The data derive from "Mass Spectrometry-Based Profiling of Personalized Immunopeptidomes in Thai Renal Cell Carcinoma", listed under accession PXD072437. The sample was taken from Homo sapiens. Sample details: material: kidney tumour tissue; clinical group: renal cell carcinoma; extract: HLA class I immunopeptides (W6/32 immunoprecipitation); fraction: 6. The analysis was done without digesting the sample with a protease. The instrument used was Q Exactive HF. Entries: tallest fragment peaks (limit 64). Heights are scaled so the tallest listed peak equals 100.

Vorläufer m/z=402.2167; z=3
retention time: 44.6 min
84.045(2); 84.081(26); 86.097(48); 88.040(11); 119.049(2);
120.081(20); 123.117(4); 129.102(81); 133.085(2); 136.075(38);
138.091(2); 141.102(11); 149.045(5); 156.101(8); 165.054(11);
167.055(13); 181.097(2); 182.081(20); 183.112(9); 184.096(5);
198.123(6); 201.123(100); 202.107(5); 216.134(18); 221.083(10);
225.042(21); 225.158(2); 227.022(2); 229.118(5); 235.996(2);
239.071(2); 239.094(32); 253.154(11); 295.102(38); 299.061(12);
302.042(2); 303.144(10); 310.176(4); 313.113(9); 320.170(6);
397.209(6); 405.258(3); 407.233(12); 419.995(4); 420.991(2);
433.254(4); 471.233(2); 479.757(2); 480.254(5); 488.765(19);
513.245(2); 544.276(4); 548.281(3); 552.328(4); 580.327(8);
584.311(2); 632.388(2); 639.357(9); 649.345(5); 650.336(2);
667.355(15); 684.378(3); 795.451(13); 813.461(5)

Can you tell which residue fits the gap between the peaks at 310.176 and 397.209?
The difference is 87.033, which corresponds to serine (S), residue mass 87.032.

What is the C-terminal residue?
Tyrosine, i.e. Y.

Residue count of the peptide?
Peptide length = 9 residues.

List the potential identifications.
DLYRIFSKY
ID confidence: 0.99
Other possibilities: none

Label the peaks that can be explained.
- 182.081: y1
- 310.176: y2
- 397.209: y3
- 544.276: y4
- 813.461: y6
- 407.233: y6^2
- 488.765: y7^2
- 229.118: b2
- 548.281: b4
- 795.451: y6-H2O
- 479.757: y7-H2O^2
- 480.254: y7-NH3^2
- 88.040: a1
- 201.123: a2
- 198.123: int. SK-H2O
- 216.134: int. SK
- 320.170: int. YR
- 433.254: int. LYR
- 580.327: int. YRIF
- 84.081: K-NH3 immonium
- 86.097: L/I immonium
- 120.081: F immonium
- 136.075: Y immonium

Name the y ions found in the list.
y1, y2, y3, y4, y6 and y7.

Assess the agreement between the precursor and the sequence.
By calculation the m/z is 402.2169, which means an error of -0.4 ppm.